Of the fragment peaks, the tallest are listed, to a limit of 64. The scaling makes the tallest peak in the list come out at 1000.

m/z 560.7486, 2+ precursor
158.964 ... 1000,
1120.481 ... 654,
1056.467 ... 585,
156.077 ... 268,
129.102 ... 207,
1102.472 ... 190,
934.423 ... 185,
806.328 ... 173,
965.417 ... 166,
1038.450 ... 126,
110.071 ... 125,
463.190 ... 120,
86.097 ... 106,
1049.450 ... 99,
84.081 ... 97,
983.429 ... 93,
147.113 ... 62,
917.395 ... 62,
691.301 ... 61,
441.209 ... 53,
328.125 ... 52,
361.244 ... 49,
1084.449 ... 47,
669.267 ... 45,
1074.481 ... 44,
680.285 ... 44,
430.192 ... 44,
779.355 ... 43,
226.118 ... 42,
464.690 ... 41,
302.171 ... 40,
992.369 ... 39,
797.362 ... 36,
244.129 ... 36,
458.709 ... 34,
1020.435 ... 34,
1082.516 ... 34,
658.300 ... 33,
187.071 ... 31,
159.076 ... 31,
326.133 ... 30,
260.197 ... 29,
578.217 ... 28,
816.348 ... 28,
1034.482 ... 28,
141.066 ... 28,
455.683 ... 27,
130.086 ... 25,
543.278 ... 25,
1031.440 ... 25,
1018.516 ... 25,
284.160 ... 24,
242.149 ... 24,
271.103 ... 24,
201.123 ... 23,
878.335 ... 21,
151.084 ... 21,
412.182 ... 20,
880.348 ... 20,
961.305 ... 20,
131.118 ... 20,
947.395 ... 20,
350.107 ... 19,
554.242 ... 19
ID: ADKDIDIGDH + a sodium ion in place of a proton (+21.982 Da) (site open)
Posterior probability: 90%
Other possibilities: nothing close
Protein match: Putative iron/lead transporter (NVIE_013460, A0A060HJ83)
Fragment matches: 156.077 (y1), 271.103 (y2), 328.125 (y3), 441.209 (y4), 578.217 (y5), 691.301 (y6), 806.328 (y7), 934.423 (y8), 1049.450 (y9), 187.071 (b2), 430.192 (b4), 543.278 (b5), 680.285 (b6), 965.417 (b9), 917.395 (y8-NH3), 458.709 (y8-H2O^2), 1031.440 (y9-H2O), 412.182 (b4-H2O), 159.076 (a2), 1120.481 (precursor), 84.081 (Imm-K-NH3), 86.097 (Imm-L/I), 110.071 (Imm-H)

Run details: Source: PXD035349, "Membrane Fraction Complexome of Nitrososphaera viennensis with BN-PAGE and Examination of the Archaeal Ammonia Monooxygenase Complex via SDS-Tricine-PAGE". The sample under study is from Nitrososphaera viennensis EN76. Sample details: strain: EN76; material: membrane fraction; medium: freshwater medium with ammonium chloride and pyruvate; setting: continuous bioreactor culture; extract: n-dodecyl-beta-D-maltoside solubilised membrane proteins, gel bands. Digestion enzyme: trypsin. Acquisition instrument: Q Exactive HF. Charge deconvolution was applied to those fragments whose charge was readable.